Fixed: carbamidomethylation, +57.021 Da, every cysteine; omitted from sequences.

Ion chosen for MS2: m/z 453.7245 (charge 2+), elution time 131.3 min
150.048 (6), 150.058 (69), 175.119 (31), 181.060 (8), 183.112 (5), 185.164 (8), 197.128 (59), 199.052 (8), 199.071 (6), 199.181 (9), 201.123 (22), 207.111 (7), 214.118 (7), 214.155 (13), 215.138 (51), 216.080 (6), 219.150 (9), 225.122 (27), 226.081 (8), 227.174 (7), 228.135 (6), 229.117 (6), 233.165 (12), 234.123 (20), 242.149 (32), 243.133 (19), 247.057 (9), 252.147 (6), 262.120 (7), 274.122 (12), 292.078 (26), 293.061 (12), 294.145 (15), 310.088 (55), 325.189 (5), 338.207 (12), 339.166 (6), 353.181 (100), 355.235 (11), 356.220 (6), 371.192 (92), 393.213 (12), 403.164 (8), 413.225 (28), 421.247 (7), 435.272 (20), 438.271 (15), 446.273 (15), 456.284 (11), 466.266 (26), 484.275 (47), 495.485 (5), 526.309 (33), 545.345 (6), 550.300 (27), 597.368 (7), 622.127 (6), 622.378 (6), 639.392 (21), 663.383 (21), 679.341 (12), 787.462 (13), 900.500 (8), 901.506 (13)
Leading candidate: EIQILCM
Chance of being right: 98%
Not ruled out: none
Modified residues: only the fixed ones; Explained intensity: 51%; Backbone bonds with an ion: 5 of 6; From protein: Uncharacterized protein aq_1791 (aq_1791, O67660); Position in protein: 33-39; Taxon: Aquifex aeolicus; Precursor neutral mass: 905.434 Da; Order taken from the database: E1-I2
Peak annotations:
150.048 6 ?
150.058 69 y1+
175.119 31 ?
181.060 8 ?
183.112 5 ?
185.164 8 ?
197.128 59 ?
199.052 8 ?
199.071 6 ?
199.181 9 internal IL-CO
201.123 22 ?
207.111 7 ?
214.118 7 ?
214.155 13 internal IQ-CO
215.138 51 a2+
216.080 6 ?
219.150 9 ?
225.122 27 b2-H2O+
226.081 8 ?
227.174 7 internal IL
228.135 6 ?
229.117 6 ?
233.165 12 ?
234.123 20 ?
242.149 32 internal IQ
243.133 19 b2+
247.057 9 ?
252.147 6 ?
262.120 7 ?
274.122 12 internal LC
292.078 26 y2-H2O+
293.061 12 ?
294.145 15 ?
310.088 55 y2+
325.189 5 ?
338.207 12 ?
339.166 6 ?
353.181 100 b3-H2O+
355.235 11 internal IQI
356.220 6 ?
371.192 92 b3+
393.213 12 ?
403.164 8 ?
413.225 28 ?
421.247 7 ?
435.272 20 ?
438.271 15 ?
446.273 15 ?
456.284 11 a4+
466.266 26 b4-H2O+
484.275 47 b4+
495.485 5 ?
526.309 33 ?
545.345 6 ?
550.300 27 ?
597.368 7 ?
622.127 6 ?
622.378 6 ?
639.392 21 ?
663.383 21 ?
679.341 12 ?
787.462 13 ?
900.500 8 ?
901.506 13 ?

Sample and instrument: Sample origin: Aquifex aeolicus. Sample conditions: strain: VF5; material: cells; medium: SME mineral medium with thiosulfate under H2/CO2; time: late exponential phase; extract: total protein extract (5% SDS), S-Trap digestion. The peptides come from proteins digested with trypsin. Instrument and fragmentation method: Q Exactive, HCD.